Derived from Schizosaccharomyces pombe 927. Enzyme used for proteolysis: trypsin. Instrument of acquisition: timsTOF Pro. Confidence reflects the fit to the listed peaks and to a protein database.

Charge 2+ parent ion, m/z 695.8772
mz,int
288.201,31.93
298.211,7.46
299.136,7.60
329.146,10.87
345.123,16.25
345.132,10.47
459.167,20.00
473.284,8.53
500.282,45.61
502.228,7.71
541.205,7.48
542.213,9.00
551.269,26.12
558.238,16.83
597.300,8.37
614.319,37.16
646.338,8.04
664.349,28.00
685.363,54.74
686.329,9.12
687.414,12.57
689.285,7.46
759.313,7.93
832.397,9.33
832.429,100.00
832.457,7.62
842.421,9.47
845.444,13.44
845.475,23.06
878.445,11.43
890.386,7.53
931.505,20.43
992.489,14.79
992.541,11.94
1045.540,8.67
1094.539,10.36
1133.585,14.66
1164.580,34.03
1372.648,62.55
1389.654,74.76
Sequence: LIATNDVLTESSK
Confidence in the match: confident, 99%
Modifications: none | Matched intensity: 16% | Bonds covered: 6 of 12 | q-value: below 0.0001
Annotation:
298.211	b3
551.269	y5
646.338	y6-H2O
664.349	y6
878.445	y8
992.489	y9
1164.580	y11
Likely interfering peptide: C[Carbamidomethyl]PSNVFANPDIR/2 at m/z 695.33, with y2 288.201, b3 345.123, b4 459.167, y4 500.282, b5 558.238, y6 685.363, y7 832.429, b8 890.386, y8 931.505, y9 1045.540